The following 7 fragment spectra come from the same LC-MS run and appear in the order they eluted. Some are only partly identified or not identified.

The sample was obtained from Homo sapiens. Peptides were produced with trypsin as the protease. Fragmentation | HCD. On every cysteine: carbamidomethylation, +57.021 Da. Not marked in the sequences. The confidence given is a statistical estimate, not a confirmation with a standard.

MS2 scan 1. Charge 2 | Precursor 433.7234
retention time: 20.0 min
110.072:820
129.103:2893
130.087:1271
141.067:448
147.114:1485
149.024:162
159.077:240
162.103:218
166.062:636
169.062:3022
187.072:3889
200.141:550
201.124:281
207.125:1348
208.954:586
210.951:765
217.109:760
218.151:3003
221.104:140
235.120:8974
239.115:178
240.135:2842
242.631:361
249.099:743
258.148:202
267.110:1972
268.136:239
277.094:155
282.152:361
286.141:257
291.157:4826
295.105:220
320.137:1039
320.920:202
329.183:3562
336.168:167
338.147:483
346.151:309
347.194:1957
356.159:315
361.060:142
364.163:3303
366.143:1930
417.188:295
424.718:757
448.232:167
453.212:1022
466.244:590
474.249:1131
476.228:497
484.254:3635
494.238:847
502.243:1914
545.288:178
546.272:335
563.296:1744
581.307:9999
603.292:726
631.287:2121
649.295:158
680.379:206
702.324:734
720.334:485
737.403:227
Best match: EGVPHEAK, 99%
Observed mass: 865.432 Da
Peak assignments: 110.072 [Imm-H] | 129.103 [y1-H2O] | 130.087 [y1-NH3] | 147.114 [y1] | 159.077 [a2] | 169.062 [b2-H2O] | 187.072 [b2] | 200.141 [y2-H2O] | 201.124 [y2-NH3] | 207.125 [int(PH-CO)] | 218.151 [y2] | 235.120 [int(PH)] | 239.115 [int(HE-CO)] | 242.631 [y4++] | 249.099 [int(HE-H2O)] | 258.148 [a3] | 267.110 [int(HE)] | 282.152 [y5-H2O++] | 286.141 [b3] | 291.157 [y5++] | 320.137 [int(HEA-H2O)] | 329.183 [y3-H2O] | 338.147 [int(HEA)] | 346.151 [int(PHE-H2O)] | 347.194 [y3] | 364.163 [int(PHE)] | 424.718 [p-H2O++] | 466.244 [y4-H2O] | 484.254 [y4] | 502.243 [b5-H2O] | 563.296 [y5-H2O] | 581.307 [y5] | 631.287 [b6-H2O] | 649.295 [b6] | 680.379 [y6] | 702.324 [b7-H2O] | 720.334 [b7] | 737.403 [y7]

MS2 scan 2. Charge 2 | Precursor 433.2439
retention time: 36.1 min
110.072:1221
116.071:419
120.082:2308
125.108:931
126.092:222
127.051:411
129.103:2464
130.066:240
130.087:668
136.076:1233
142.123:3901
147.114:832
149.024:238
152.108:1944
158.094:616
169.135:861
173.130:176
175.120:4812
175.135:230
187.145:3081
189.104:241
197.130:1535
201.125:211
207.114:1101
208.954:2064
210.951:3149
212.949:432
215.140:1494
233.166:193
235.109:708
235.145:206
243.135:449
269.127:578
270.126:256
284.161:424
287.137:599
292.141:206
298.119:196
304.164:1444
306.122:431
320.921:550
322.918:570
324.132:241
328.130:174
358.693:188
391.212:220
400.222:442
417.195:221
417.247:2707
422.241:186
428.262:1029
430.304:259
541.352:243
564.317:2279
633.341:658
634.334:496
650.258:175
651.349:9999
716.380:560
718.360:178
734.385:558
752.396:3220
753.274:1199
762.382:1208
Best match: LTSFIER, 99%
Observed mass: 864.473 Da
Peak assignments: 120.082 [Imm-F] | 158.094 [y1-NH3] | 175.120 [y1] | 187.145 [a2] | 197.130 [b2-H2O] | 207.114 [int(SF-CO)] | 215.140 [b2] | 235.109 [int(SF)] | 243.135 [int(IE)] | 284.161 [b3-H2O] | 287.137 [y2-NH3] | 304.164 [y2] | 400.222 [y3-NH3] | 417.247 [y3] | 564.317 [y4] | 633.341 [y5-H2O] | 651.349 [y5] | 734.385 [y6-H2O] | 752.396 [y6]

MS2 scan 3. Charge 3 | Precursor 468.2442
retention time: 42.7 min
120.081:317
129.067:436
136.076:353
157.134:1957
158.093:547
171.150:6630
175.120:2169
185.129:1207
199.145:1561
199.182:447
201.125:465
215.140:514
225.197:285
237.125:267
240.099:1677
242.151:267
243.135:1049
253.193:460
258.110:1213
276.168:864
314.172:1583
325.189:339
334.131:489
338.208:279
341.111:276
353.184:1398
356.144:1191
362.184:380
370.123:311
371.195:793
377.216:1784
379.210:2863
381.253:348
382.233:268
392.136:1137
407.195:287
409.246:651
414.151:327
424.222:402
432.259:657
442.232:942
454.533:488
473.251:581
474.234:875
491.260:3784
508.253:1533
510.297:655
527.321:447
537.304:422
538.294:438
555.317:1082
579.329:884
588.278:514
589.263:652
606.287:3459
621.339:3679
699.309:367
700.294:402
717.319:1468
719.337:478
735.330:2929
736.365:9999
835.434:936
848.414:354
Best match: ALEQLLEN[Deamidated]NTTR, 99%
Observed mass: 1401.711 Da
Peak assignments: 157.134 [a2] | 158.093 [y1-NH3] | 175.120 [y1] | 185.129 [b2] | 237.125 [y4-H2O++] | 276.168 [y2] | 314.172 [b3] | 353.184 [int(LEQ-H2O)] | 371.195 [int(LEQ)] | 377.216 [y3] | 424.222 [b4-H2O] | 442.232 [b4] | 473.251 [y4-H2O] | 474.234 [y4-NH3] | 491.260 [y4] | 527.321 [a5] | 537.304 [b5-H2O] | 538.294 [b5-NH3] | 555.317 [b5] | 588.278 [y5-H2O] | 589.263 [y5-NH3] | 606.287 [y5] | 717.319 [y6-H2O] | 735.330 [y6] | 848.414 [y7]

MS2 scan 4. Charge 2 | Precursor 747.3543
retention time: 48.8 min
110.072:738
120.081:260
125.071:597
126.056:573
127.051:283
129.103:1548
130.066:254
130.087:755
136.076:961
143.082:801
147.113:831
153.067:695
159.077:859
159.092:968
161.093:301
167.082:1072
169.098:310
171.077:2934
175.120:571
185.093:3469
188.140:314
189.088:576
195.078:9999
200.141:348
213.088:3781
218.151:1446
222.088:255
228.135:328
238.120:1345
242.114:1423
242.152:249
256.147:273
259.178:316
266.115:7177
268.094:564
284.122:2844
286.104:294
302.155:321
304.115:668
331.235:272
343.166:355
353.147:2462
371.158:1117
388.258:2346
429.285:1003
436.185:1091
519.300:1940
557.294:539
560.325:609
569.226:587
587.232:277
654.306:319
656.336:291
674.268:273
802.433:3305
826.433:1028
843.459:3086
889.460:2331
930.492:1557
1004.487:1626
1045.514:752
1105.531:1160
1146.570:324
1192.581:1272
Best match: [Acetyl]-TSASTDSPWMGLAK, 99%
Observed mass: 1492.694 Da
Peak assignments: 129.103 [y1-H2O] | 130.087 [y1-NH3] | 147.113 [y1] | 159.092 [Imm-W] | 200.141 [y2-H2O] | 213.088 [b2-H2O] | 218.151 [y2] | 242.152 [int(GLA)] | 284.122 [b3-H2O] | 286.104 [int(STD-H2O)] | 302.155 [int(MGL)] | 304.115 [int(STD)] | 331.235 [y3] | 371.158 [b4-H2O] | 388.258 [y4] | 519.300 [y5] | 587.232 [b6-H2O] | 674.268 [b7-H2O] | 802.433 [y7] | 889.460 [y8] | 1004.487 [y9] | 1105.531 [y10] | 1192.581 [y11]

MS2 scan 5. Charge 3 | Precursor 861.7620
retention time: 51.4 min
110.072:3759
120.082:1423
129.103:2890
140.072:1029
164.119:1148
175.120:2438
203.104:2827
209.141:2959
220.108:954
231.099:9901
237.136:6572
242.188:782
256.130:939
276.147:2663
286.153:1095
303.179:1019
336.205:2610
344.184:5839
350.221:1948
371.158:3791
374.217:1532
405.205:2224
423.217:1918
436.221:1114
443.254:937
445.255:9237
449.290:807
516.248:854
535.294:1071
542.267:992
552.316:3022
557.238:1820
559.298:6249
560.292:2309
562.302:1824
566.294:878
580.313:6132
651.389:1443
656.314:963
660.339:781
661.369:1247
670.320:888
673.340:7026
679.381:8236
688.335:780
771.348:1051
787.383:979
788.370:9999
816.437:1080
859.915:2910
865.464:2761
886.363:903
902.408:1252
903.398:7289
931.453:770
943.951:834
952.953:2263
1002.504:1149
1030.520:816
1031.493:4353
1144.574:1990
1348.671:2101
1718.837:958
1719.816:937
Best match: TEIVHVWPGTDGFLKDN[Deamidated]NNAAQR, 95%
Observed mass: 2582.264 Da
Peak assignments: 110.072 [Imm-H] | 120.082 [Imm-F] | 175.120 [y1] | 203.104 [a2] | 209.141 [int(VH-CO)] | 231.099 [b2] | 237.136 [int(VH)] | 242.188 [int(LK)] | 256.130 [int(PGT)] | 286.153 [y2-NH3] | 303.179 [y2] | 336.205 [int(VHV)] | 344.184 [b3] | 350.221 [int(IVH)] | 371.158 [int(PGTD)] | 374.217 [y3] | 423.217 [int(HVW)] | 443.254 [b4] | 445.255 [y4] | 449.290 [int(IVHV)] | 516.248 [y9++] | 542.267 [y5-NH3] | 552.316 [a5] | 559.298 [y5] | 562.302 [b5-H2O] | 580.313 [b5] | 651.389 [a6] | 656.314 [y6-NH3] | 661.369 [b6-H2O] | 673.340 [y6] | 679.381 [b6] | 771.348 [y7-NH3] | 788.370 [y7] | 859.915 [y16++] | 865.464 [b7] | 886.363 [y8-NH3] | 903.398 [y8] | 943.951 [y17-H2O++] | 952.953 [y17++] | 1031.493 [y9] | 1144.574 [y10] | 1348.671 [y12]

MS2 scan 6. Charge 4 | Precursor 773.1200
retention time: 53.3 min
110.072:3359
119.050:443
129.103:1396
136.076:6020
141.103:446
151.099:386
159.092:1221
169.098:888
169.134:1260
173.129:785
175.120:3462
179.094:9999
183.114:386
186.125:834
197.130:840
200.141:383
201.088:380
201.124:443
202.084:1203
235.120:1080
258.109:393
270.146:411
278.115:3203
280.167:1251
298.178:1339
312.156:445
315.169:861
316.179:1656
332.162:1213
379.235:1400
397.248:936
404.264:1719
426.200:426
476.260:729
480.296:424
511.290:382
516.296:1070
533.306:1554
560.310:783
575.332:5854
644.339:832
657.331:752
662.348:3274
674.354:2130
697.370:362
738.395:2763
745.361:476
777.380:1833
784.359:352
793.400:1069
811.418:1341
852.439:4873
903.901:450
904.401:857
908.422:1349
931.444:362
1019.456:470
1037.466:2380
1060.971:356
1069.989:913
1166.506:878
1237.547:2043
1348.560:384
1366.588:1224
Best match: [Acetyl]-HPVTVYNVSNLQESLEAEEMDEETKR, 90%
Observed mass: 3088.451 Da
Peak assignments: 110.072 [Imm-H] | 136.076 [Imm-Y] | 175.120 [y1] | 280.167 [int(PVT-H2O)] | 298.178 [int(PVT)] | 315.169 [int(SNL)] | 397.248 [int(PVTV)] | 404.264 [y3] | 533.306 [y4] | 560.310 [int(PVTVY)] | 644.339 [y5-H2O] | 662.348 [y5] | 674.354 [int(PVTVYN)] | 777.380 [y6] | 784.359 [y20+++] | 903.901 [y15-NH3++] | 904.401 [y15-NH3++ M+1] | 908.422 [y7] | 1019.456 [y8-H2O] | 1037.466 [y8] | 1060.971 [y18-NH3++] | 1166.506 [y9] | 1237.547 [y10] | 1348.560 [y11-H2O] | 1366.588 [y11]

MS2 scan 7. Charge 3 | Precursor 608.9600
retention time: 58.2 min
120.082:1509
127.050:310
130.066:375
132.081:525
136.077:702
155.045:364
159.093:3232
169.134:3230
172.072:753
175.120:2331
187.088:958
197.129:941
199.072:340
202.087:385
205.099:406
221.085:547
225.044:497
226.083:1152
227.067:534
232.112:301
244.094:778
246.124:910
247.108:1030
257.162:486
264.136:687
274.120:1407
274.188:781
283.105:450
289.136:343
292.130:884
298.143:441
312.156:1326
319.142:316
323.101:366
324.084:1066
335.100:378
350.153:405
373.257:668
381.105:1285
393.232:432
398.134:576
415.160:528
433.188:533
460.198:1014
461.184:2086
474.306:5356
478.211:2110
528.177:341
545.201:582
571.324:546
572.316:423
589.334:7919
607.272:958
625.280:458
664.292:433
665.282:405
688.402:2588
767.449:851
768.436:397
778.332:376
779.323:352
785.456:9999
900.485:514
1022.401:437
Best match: QYWFGNQ[Deamidated]DPVDTVVR, 80% or QYWFGN[Deamidated]QDPVDTVVR, 15%
The doubt is over which residue is modified.
Observed mass: 1823.858 Da
Peak assignments (top candidate): 120.082 [Imm-F] | 136.077 [Imm-Y] | 159.093 [Imm-W] | 169.134 [int(PV-CO)] | 172.072 [int(GN)] | 175.120 [y1] | 197.129 [int(PV)] | 205.099 [int(FG)] | 244.094 [int(NQ[Deamidated])] | 257.162 [y2-NH3] | 264.136 [a2] | 274.120 [b2-H2O] | 274.188 [y2] | 292.130 [b2] | 312.156 [int(DPV)] | 319.142 [int(FGN)] | 350.153 [int(YW)] | 373.257 [y3] | 393.232 [y7++] | 460.198 [b3-H2O] | 461.184 [b3-NH3] | 474.306 [y4] | 478.211 [b3] | 571.324 [y5-H2O] | 589.334 [y5] | 607.272 [b4-H2O] | 625.280 [b4] | 664.292 [b5-H2O] | 688.402 [y6] | 767.449 [y7-H2O] | 768.436 [y7-NH3] | 778.332 [b6-H2O] | 779.323 [b6-NH3] | 785.456 [y7] | 900.485 [y8] | 1022.401 [b8-H2O]